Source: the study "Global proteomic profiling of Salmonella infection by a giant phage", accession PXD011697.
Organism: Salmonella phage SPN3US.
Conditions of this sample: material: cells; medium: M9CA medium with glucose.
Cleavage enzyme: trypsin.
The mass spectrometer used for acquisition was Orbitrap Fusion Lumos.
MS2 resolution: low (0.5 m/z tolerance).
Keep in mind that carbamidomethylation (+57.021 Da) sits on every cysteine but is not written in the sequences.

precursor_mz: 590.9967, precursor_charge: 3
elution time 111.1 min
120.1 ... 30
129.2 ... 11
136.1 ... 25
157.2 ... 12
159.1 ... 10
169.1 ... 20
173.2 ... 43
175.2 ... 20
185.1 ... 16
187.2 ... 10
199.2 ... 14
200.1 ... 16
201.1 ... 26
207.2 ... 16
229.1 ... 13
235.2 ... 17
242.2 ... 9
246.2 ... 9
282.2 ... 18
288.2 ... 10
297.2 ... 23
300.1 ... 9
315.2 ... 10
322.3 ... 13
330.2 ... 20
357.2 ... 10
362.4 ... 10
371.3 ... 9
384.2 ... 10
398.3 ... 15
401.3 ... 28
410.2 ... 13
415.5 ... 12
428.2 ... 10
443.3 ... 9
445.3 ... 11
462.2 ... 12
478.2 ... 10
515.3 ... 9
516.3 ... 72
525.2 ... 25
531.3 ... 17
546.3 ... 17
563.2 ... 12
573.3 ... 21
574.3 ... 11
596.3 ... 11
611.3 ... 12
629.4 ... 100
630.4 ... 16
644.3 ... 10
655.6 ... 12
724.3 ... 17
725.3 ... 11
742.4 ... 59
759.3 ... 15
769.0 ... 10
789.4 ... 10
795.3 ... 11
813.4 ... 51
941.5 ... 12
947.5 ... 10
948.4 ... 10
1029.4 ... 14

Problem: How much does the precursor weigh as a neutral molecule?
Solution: 1769.968 Da = 3 × (m/z − 1.00728).

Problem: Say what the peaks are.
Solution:
immonium F	120.1
y1	175.2
y3^2+	201.1
y2	288.2
y3	401.3
b10^2+	515.3
y4	516.3
b5	531.3
y5-H2O	611.3
y5	629.4
y5 isotope	630.4
b6	644.3
y6 or b14^2+	742.4
b7	759.3
y14^2+	769.0
y7	813.4
y8	941.5

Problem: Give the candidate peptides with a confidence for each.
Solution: FSPAQLDAQALIDLLR (prob. 99%)

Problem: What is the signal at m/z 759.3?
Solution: The ion b7 gives the peak at m/z 759.3; it corresponds to the first 7 residues (FSPAQLD), charge 1+.

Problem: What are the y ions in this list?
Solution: y1, y2, y3, y4, y5, y7, y8 and y14.

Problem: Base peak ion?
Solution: m/z 629.4 is due to y5, that is, the last 5 residues (IDLLR), charge 1+.

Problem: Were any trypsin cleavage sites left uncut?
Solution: No site was missed.